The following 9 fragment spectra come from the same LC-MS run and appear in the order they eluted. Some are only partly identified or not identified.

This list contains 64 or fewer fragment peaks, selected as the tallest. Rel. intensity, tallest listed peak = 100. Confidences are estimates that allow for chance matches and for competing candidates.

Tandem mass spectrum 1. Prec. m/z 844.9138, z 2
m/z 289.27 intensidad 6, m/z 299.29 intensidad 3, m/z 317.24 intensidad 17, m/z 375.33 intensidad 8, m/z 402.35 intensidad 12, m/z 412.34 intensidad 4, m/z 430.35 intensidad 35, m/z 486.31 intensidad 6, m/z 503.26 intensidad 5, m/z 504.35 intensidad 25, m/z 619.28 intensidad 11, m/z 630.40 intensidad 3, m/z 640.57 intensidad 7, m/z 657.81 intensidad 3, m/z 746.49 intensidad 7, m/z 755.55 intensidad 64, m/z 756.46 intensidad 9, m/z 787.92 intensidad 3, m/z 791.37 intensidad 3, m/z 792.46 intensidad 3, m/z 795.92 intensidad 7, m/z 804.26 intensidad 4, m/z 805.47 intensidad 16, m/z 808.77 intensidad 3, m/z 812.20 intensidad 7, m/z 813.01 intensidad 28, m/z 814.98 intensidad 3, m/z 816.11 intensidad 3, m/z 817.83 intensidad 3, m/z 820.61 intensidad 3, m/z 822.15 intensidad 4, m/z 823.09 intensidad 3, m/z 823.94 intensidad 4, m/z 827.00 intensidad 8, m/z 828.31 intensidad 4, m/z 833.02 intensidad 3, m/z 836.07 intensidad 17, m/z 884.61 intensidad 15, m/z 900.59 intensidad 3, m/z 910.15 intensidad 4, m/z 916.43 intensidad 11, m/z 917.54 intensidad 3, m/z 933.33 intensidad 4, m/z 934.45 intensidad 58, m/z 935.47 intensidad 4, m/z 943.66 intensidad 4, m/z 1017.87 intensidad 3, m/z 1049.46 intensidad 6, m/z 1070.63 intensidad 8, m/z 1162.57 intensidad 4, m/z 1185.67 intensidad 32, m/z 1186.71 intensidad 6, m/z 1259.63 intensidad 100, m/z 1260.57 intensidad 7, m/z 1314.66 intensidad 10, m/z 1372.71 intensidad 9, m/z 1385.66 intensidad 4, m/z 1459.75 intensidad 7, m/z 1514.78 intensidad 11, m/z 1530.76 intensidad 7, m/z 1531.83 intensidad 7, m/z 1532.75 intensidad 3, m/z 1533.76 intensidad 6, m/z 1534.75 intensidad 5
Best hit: (+229.16)-SIPLDEGEDEAQ(+0.98)R [firm]
Mods: a TMT 6/10/11-plex tag on the N-terminus and deamidation on Q12; Cleavages seen: 11 of 12; Protein: Cytoplasmic dynein 1 heavy chain 1 (DYNC1H1, Q14204)
Fragment assignments: 289.27 -> a1, 317.24 -> b1, 375.33 -> y3, 402.35 -> a2, 412.34 -> b2-18, 430.35 -> b2, 486.31 -> y4-18, 504.35 -> y4, 619.28 -> y5, 630.40 -> y11(2+), 640.57 -> b4, 755.55 -> b5, 756.46 -> b5 isotope, 805.47 -> y7, 836.07 -> prec-18(2+), 884.61 -> b6, 916.43 -> y8-18, 917.54 -> y8-18 isotope, 934.45 -> y8, 935.47 -> y8 isotope, 1049.46 -> y9, 1070.63 -> b8, 1162.57 -> y10, 1185.67 -> b9, 1186.71 -> b9 isotope, 1259.63 -> y11, 1260.57 -> y11 isotope, 1314.66 -> b10, 1372.71 -> y12, 1385.66 -> b11, 1514.78 -> b12

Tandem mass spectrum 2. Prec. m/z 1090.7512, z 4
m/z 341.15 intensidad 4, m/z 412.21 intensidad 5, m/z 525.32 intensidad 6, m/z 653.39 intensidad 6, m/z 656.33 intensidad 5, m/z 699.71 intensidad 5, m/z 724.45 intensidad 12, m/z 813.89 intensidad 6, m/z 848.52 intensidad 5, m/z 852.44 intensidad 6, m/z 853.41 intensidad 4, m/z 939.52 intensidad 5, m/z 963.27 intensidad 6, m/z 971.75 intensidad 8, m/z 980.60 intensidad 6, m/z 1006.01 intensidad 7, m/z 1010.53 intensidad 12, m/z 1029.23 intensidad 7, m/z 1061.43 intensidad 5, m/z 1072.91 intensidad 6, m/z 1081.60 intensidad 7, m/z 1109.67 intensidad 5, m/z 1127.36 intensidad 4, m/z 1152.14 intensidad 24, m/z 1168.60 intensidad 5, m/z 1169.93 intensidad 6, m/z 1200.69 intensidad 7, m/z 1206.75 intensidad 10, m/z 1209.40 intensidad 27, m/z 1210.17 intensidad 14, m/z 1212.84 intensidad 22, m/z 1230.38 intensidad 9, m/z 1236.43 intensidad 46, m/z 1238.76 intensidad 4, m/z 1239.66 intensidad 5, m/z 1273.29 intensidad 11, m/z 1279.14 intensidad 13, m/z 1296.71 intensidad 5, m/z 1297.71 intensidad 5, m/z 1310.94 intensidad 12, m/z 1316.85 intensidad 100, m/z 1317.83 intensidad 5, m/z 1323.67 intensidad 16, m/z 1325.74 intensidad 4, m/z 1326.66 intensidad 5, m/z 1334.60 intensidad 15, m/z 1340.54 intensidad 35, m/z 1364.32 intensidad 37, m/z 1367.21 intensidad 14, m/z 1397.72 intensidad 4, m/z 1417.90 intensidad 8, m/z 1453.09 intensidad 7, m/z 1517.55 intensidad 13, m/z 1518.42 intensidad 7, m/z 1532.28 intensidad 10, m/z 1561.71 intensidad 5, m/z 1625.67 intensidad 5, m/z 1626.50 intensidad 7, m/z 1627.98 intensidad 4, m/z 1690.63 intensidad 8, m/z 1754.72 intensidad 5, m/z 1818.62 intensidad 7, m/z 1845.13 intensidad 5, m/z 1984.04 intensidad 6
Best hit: (+229.16)-NQPSPDAAASQTQTSPAHPSVDPC(+57.02)TEESEEQQAQLAAGGH picked at isotope +2 [good]
Mods: a TMT 6/10/11-plex tag on the N-terminus and carbamidomethylation on C24; Cleavages seen: 19 of 39; Protein: Major facilitator superfamily domain-containing protein 6 (MFSD6, Q6ZSS7)
Fragment assignments: 341.15 -> y4, 412.21 -> y5, 525.32 -> y6, 653.39 -> y7, 656.33 -> b4, 724.45 -> y8, 852.44 -> y9, 853.41 -> y9 isotope, 939.52 -> b7, 971.75 -> y18(2+), 980.60 -> y10, 1010.53 -> b8, 1029.23 -> y19(2+), 1081.60 -> b9, 1109.67 -> y11, 1168.60 -> b10, 1209.40 -> b22(2+), 1230.38 -> y23-18(2+) or y23-17(2+), 1238.76 -> y12, 1296.71 -> b11, 1325.74 -> y13, 1397.72 -> b12, 1517.55 -> b27(2+)

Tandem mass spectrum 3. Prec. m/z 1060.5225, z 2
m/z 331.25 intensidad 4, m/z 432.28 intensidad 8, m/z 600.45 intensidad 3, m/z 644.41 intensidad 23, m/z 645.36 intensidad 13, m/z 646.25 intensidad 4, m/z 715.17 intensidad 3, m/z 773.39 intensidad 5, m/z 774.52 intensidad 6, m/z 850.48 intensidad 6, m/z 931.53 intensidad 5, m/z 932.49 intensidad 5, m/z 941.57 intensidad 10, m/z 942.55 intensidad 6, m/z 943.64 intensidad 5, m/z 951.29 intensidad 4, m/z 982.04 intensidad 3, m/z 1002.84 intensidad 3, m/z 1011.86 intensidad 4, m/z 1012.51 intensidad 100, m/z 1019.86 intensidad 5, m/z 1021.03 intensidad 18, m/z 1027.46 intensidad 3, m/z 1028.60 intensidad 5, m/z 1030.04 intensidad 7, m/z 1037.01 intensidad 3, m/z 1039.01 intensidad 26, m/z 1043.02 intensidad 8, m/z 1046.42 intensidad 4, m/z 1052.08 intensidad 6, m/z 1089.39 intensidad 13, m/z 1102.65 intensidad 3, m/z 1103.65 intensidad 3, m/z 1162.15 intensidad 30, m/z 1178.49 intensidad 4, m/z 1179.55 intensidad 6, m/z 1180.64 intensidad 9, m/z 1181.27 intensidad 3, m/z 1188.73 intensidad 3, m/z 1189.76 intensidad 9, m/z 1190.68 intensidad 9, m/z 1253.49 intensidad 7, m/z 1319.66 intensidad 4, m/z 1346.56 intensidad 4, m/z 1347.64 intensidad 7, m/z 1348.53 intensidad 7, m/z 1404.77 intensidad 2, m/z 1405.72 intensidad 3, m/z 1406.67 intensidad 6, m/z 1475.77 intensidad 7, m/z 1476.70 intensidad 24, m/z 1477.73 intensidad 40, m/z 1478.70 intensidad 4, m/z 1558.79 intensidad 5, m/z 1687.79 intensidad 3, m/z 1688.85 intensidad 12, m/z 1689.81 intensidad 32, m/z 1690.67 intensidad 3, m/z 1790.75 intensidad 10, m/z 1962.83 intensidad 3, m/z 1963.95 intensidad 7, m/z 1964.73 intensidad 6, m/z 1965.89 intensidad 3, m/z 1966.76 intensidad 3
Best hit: (+229.16)-TTPDASESC(+57.02)PAPLTTWR picked at isotope +1 [good]
Mods: a TMT 6/10/11-plex tag on the N-terminus and carbamidomethylation on C9; Cleavages seen: 7 of 16; Protein: Calmodulin-regulated spectrin-associated protein 1 (CAMSAP1, Q5T5Y3)
Fragment assignments: 331.25 -> b1, 432.28 -> b2, 644.41 -> b4, 773.39 -> y6, 774.52 -> a6, 931.53 -> b7, 941.57 -> y8, 942.55 -> y8 isotope, 1178.49 -> b9, 1188.73 -> y10, 1346.56 -> b11, 1404.77 -> y12, 1475.77 -> y13, 1687.79 -> y15

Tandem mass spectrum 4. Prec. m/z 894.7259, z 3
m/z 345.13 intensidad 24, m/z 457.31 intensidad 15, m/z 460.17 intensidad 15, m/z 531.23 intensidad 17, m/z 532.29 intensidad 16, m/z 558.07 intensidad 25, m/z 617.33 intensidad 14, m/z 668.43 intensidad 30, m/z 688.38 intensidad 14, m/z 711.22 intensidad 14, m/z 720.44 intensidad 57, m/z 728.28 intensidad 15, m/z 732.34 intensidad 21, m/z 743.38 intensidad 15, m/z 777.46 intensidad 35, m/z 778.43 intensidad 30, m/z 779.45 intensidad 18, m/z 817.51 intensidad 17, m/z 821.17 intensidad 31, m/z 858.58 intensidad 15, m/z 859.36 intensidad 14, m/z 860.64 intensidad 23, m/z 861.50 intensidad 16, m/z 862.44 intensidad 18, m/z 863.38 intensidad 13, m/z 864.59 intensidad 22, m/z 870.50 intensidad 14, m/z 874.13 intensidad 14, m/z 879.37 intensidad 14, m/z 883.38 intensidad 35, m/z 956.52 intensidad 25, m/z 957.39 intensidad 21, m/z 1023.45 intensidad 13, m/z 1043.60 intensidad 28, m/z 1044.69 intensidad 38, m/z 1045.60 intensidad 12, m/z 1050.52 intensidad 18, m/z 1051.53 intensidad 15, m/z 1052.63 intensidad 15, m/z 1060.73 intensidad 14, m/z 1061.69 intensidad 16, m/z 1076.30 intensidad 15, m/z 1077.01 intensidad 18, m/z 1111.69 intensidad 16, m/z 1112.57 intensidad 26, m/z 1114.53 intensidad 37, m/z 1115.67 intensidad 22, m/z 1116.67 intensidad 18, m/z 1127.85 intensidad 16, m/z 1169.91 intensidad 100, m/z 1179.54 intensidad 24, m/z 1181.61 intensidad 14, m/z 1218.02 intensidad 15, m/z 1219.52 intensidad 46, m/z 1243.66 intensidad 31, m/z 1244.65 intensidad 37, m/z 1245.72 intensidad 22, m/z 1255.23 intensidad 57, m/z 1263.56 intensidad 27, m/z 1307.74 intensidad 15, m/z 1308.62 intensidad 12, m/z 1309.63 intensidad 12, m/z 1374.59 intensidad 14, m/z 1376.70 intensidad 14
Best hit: (+229.16)-NLC(+57.02)C(+57.02)LC(+57.02)EQMEASC(+57.02)QHADVAR picked at isotope +1 [firm]
Mods: a TMT 6/10/11-plex tag on the N-terminus, carbamidomethylation on C3, carbamidomethylation on C4, carbamidomethylation on C6 and carbamidomethylation on C13; Cleavages seen: 14 of 19; Protein: Fanconi anemia group A protein (FANCA, O15360)
Fragment assignments: 457.31 -> b2, 531.23 -> y5, 558.07 -> y10(2+), 617.33 -> b3, 668.43 -> y6, 777.46 -> b4, 956.52 -> y8, 1043.60 -> y9, 1050.52 -> b6, 1051.53 -> b6 isotope, 1076.30 -> b15(2+), 1111.69 -> b16(2+), 1114.53 -> y10, 1115.67 -> y10 isotope, 1169.91 -> y19(2+), 1179.54 -> b7, 1243.66 -> y11, 1307.74 -> b8, 1308.62 -> b8 isotope, 1374.59 -> y12

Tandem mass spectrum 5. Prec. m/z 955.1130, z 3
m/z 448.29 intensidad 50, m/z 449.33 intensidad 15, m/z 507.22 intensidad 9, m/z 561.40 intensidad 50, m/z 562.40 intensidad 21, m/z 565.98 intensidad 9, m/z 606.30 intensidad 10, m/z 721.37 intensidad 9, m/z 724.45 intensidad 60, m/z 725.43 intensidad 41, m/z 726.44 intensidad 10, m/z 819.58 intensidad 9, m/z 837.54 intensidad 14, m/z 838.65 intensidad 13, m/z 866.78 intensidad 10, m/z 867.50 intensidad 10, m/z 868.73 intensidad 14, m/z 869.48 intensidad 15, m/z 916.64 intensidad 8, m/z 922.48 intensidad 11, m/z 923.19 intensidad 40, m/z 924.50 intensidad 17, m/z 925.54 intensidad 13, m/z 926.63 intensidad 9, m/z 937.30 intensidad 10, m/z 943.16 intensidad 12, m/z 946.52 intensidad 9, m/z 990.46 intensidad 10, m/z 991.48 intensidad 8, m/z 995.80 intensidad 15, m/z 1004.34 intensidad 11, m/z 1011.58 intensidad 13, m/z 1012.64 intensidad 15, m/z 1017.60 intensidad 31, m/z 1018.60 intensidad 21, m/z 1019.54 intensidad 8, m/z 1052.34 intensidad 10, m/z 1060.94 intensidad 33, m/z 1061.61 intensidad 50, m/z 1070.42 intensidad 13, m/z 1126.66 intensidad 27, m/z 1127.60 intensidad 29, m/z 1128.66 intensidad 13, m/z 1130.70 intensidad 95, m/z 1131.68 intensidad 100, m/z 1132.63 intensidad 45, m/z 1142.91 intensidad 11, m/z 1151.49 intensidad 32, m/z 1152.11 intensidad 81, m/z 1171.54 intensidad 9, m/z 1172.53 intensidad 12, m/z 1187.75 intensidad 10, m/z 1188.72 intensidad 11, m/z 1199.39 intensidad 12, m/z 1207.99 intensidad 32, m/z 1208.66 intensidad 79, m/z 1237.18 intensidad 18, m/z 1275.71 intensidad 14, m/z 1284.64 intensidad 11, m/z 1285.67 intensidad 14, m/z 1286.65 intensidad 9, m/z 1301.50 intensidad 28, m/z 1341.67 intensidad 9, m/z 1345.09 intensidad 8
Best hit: (+229.16)-TVEEEEAIGSC(+57.02)SDVDSSLYLGESR picked at isotope +2 [firm]
Mods: a TMT 6/10/11-plex tag on the N-terminus and carbamidomethylation on C11; Cleavages seen: 12 of 23; Protein: DnaJ homolog subfamily C member 16 (DNAJC16, Q9Y2G8)
Fragment assignments: 448.29 -> y4, 449.33 -> y4 isotope, 561.40 -> y5, 562.40 -> y5 isotope, 724.45 -> y6, 837.54 -> y7, 866.78 -> y16(2+), 868.73 -> b14(2+), 923.19 -> y17(2+), 924.50 -> y8, 946.52 -> b6, 1011.58 -> y9, 1017.60 -> b7, 1018.60 -> b7 isotope, 1126.66 -> y10, 1130.70 -> b8, 1151.49 -> b19(2+), 1152.11 -> y21(2+), 1187.75 -> b9, 1207.99 -> b20(2+), 1208.66 -> y11-17

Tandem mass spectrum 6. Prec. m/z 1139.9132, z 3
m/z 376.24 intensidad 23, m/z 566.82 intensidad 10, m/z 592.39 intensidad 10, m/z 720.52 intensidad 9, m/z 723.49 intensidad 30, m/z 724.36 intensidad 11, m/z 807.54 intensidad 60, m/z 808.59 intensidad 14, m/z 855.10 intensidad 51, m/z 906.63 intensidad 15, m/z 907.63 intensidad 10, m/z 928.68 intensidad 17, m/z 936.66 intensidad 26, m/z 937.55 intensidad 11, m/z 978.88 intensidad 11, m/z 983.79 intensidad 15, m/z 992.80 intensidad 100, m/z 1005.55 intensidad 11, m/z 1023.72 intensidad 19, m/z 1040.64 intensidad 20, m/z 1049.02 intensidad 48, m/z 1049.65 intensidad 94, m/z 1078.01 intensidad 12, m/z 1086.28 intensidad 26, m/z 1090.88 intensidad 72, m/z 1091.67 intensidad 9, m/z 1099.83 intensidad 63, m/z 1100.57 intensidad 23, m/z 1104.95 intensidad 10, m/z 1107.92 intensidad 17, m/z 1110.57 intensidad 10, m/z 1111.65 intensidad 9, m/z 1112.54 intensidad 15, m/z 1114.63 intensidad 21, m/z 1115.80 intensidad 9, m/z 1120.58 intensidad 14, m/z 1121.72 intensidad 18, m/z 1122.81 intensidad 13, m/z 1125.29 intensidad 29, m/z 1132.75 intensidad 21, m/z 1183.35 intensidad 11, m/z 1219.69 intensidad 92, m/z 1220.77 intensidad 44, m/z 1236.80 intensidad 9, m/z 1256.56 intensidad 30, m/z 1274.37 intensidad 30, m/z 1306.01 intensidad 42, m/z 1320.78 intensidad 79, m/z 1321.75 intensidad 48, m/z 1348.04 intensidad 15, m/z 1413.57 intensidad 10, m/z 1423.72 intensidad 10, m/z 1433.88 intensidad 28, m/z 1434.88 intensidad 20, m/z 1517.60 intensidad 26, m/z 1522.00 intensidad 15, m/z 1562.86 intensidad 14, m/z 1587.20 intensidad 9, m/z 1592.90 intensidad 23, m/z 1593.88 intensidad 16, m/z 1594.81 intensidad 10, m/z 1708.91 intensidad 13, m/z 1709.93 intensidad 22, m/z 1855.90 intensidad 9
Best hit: (+229.16)-HLGADNVSDPTSGLDFQLTSPEVSQTDK(+229.16) picked at isotope +1 [fair]; alternatively (+229.16)-HLGADNVSDPTSGLDFQ(+0.98)LTSPEVSQTDK(+229.16) [speculative]
A deamidated peptide is hard to tell from a heavier isotope of the unmodified one.
Protein: DENN domain-containing protein 1B (DENND1B, Q6P3S1)
Fragment assignments, assuming the first: 376.24 -> y1, 566.82 -> y8(2+), 592.39 -> y3, 720.52 -> y4, 723.49 -> b5, 724.36 -> b5 isotope, 807.54 -> y5, 808.59 -> y5 isotope, 855.10 -> b15(2+), 906.63 -> y6, 907.63 -> y6 isotope, 928.68 -> b16(2+), 936.66 -> b7, 937.55 -> b7 isotope, 983.79 -> b17-18(2+), 992.80 -> b17(2+), 1005.55 -> b8-18, 1023.72 -> b8, 1049.02 -> b18(2+), 1099.83 -> b19(2+), 1114.63 -> y8-18, 1115.80 -> y8-18 isotope, 1120.58 -> b9-18, 1121.72 -> b9-17, 1122.81 -> b9-17 isotope, 1132.75 -> y8, 1219.69 -> y9, 1220.77 -> y9 isotope, 1256.56 -> b22(2+), 1306.01 -> b23(2+), 1320.78 -> y10, 1321.75 -> y10 isotope, 1348.04 -> y23(2+), 1413.57 -> b25(2+), 1423.72 -> b12, 1433.88 -> y11, 1434.88 -> y11 isotope, 1708.91 -> b15 or y13, 1855.90 -> b16

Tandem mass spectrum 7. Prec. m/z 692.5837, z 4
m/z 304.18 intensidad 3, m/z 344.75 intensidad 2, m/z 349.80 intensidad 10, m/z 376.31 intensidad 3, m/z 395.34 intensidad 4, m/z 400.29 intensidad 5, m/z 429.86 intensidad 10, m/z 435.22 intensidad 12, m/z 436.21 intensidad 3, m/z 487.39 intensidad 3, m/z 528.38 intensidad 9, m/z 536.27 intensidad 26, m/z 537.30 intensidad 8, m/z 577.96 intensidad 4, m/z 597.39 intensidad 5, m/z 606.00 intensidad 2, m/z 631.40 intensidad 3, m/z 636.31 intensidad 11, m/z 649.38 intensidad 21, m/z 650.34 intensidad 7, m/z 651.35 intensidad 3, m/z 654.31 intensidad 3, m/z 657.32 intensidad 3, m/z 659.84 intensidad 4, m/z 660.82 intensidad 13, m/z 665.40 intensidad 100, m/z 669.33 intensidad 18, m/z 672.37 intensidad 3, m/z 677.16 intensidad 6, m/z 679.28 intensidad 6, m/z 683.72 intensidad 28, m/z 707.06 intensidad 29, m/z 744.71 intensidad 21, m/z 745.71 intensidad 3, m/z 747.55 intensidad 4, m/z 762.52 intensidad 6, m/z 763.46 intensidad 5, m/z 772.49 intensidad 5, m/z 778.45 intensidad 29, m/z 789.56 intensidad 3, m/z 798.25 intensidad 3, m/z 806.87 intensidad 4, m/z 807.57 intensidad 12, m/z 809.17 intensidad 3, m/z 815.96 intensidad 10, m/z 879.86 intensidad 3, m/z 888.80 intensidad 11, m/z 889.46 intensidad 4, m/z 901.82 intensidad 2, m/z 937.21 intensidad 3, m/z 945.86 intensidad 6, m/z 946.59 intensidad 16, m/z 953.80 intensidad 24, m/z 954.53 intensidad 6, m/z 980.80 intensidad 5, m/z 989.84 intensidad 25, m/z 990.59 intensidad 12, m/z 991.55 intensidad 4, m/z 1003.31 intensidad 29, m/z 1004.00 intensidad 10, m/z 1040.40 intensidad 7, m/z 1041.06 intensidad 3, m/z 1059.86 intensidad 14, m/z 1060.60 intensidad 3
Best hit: (+229.16)-AVQC(+57.02)TSDYPEHVC(+57.02)EVLLTMER picked at isotope +1 [firm]
Mods: a TMT 6/10/11-plex tag on the N-terminus, carbamidomethylation on C4 and carbamidomethylation on C13; Cleavages seen: 10 of 20; Protein: Spliceosome associated factor 3, U4/U6 recycling protein (SART3, Q15020)
Fragment assignments: 304.18 -> y2, 400.29 -> b2, 435.22 -> y3, 436.21 -> y3 isotope, 528.38 -> b3, 536.27 -> y4, 537.30 -> y4 isotope, 631.40 -> y5-18, 649.38 -> y5, 650.34 -> y5 isotope, 762.52 -> y6, 789.56 -> b5, 888.80 -> y14(2+) or b13(2+), 953.80 -> b14(2+), 989.84 -> y16(2+), 990.59 -> y8, 1003.31 -> b15(2+), 1059.86 -> b16(2+)

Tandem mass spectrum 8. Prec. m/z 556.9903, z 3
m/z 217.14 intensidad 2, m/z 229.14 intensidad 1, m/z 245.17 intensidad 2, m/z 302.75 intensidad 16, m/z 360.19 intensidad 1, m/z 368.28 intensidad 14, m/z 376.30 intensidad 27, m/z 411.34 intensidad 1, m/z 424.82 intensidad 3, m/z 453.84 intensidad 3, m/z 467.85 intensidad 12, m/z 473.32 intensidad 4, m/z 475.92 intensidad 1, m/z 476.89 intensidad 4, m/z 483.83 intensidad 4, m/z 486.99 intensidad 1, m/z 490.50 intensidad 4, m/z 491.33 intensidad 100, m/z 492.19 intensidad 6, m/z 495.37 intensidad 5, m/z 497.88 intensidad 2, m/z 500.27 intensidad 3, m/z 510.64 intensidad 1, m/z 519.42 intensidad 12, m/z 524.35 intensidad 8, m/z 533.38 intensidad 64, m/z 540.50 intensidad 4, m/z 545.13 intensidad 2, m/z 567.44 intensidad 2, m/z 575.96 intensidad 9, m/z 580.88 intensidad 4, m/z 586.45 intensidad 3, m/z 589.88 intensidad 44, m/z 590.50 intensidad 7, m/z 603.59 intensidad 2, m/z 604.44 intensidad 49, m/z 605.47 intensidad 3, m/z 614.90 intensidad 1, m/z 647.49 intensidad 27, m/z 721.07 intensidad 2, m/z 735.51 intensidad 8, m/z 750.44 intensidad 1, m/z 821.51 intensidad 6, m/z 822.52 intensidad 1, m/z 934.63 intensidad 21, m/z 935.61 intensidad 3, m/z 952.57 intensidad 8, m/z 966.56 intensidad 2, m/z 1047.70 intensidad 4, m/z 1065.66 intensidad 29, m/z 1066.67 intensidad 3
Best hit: LDLVHTAALMLDK(+229.16) [firm]
Mods: a TMT 6/10/11-plex tag on K13; Cleavages seen: 8 of 12; Protein: U5 small nuclear ribonucleoprotein 200 kDa helicase (SNRNP200, O75643)
Fragment assignments: 229.14 -> b2, 302.75 -> y3(2+), 368.28 -> y4(2+), 376.30 -> y1, 424.82 -> y5(2+), 467.85 -> b9(2+), 473.32 -> y2-18, 491.33 -> y2, 492.19 -> y2 isotope, 519.42 -> y12(3+), 524.35 -> b10-18(2+), 533.38 -> b10(2+), 580.88 -> b11-18(2+), 586.45 -> y3-18, 589.88 -> b11(2+), 604.44 -> y3, 605.47 -> y3 isotope, 647.49 -> b12(2+), 721.07 -> y11(2+), 735.51 -> y4, 750.44 -> b7, 821.51 -> b8, 822.52 -> b8 isotope, 934.63 -> b9, 935.61 -> b9 isotope, 1047.70 -> b10-18, 1065.66 -> b10, 1066.67 -> b10 isotope

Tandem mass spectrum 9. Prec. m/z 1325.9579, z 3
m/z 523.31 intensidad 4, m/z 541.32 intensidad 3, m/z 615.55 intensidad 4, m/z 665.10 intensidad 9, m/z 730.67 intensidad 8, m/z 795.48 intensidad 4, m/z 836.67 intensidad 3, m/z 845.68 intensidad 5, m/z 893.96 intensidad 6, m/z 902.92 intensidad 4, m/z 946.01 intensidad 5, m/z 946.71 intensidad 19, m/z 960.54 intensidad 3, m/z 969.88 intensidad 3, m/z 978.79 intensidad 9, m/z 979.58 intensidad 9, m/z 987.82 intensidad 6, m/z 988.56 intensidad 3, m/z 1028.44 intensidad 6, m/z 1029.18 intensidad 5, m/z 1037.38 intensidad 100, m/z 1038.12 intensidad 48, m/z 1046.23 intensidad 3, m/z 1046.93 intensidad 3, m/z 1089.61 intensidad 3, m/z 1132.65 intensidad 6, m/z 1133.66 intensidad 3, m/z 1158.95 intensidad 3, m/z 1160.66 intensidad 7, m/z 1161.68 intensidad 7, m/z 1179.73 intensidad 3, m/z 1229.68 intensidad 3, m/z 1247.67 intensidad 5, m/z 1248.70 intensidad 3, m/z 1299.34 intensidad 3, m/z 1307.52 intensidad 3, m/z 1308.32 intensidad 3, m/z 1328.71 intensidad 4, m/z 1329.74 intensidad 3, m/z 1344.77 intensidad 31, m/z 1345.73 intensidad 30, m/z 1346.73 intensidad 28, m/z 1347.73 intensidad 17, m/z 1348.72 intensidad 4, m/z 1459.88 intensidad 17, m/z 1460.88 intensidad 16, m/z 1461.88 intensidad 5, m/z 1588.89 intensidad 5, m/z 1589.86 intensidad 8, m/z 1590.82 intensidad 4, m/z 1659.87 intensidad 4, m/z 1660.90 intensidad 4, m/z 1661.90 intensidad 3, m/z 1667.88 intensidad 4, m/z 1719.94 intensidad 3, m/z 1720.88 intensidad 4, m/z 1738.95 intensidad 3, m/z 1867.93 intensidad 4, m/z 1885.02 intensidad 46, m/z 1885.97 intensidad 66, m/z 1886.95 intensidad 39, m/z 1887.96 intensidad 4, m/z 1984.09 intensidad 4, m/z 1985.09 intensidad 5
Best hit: (+229.16)-QETENEEASVIETNSTVPGADSIPDPELSGESLTAE picked at isotope +1 [fair]; alternatively (+229.16)-QETENEEASVIETN(+0.98)STVPGADSIPDPELSGESLTAE [speculative]
A deamidated peptide is hard to tell from a heavier isotope of the unmodified one.
Protein: Endoplasmic reticulum junction formation protein lunapark (LNPK, Q9C0E8)
Fragment assignments, assuming the first: 960.54 -> b6, 1089.61 -> b7, 1132.65 -> y11, 1133.66 -> y11 isotope, 1160.66 -> b8, 1328.71 -> b10-18, 1344.77 -> y13, 1345.73 -> y13 isotope, 1459.88 -> b11, 1460.88 -> b11 isotope, 1588.89 -> b12, 1659.87 -> y16, 1660.90 -> y16 isotope, 1885.02 -> y19, 1885.97 -> y19 isotope, 1984.09 -> y20, 1985.09 -> y20 isotope

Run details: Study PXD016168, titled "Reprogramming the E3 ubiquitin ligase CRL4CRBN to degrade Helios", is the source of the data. Species of origin: Homo sapiens. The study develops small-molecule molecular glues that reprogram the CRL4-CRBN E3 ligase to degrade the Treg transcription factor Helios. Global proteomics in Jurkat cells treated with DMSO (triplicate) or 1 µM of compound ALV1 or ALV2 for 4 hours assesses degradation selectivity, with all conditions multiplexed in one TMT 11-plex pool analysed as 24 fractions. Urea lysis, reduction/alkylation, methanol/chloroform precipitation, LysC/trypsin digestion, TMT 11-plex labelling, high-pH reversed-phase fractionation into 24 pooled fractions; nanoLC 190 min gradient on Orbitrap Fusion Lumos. Experimental condition: run type: fraction series; strain: Jurkat; material: cells; health: T-cell acute lymphoblastic leukemia cell line; time: 4 hours; tmt channels: vehicle (DMSO) x3, ALV1 1 µM, ALV2 1 µM; fraction: 11. The sample was digested using trypsin. Acquisition details: instrument Orbitrap Fusion Lumos, fragmentation CID. MS2 resolution: low (0.5 m/z tolerance).